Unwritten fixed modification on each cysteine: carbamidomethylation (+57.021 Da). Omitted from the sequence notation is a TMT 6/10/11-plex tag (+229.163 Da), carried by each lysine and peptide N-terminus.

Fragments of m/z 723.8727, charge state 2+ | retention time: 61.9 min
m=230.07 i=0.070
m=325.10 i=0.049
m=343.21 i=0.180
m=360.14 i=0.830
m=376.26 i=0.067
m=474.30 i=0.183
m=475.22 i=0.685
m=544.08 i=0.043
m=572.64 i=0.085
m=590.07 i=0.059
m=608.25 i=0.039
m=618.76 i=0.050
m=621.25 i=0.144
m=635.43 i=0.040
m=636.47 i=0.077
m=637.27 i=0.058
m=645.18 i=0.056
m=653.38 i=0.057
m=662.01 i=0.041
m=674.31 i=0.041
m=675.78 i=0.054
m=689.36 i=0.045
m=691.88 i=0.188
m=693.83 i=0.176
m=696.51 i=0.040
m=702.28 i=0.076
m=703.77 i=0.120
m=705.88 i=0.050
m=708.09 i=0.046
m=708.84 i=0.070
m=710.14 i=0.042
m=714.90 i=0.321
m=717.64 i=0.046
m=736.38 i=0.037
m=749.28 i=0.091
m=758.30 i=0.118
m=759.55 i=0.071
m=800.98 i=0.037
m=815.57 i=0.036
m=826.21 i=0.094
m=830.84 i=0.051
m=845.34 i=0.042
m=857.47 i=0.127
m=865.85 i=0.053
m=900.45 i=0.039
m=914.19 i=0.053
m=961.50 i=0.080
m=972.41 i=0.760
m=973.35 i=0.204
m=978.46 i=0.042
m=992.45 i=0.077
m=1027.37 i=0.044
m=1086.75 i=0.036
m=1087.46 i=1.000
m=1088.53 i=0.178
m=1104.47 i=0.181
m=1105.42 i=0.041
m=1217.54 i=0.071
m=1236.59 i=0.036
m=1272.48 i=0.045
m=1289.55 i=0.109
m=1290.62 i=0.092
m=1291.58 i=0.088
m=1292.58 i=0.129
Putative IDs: {"LMFHVDN[Deamidated]GAGR": "very strong"}
Calculated mass: 1445.7288 Da; Mass error: +1.4 ppm; Explained intensity: 64%; Bonds covered: 9 of 10; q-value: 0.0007; Taxon: Homo sapiens; Observed mass: 1445.731 Da; Residues the ladder does not order: A9-G10
Matched peaks:
b7 1087.46
y4 360.14
b6 972.41
y5 475.22
prec-H2O++ 714.90
y9 973.35
b2 474.30
y10 1104.47
b1 343.21
b7 isotope 1088.53
b3 621.25
b5 857.47
b4 758.30
y8 826.21
b8++ 572.64
y7 689.36
b10 1272.48
y10 isotope 1105.42

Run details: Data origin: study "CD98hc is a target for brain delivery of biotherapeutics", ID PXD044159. The sample derives from Homo sapiens. Peptides were produced with trypsin as the protease. Instrument and fragmentation method: Orbitrap Fusion, CID. The fragment scans are low resolution (about ±0.5 m/z).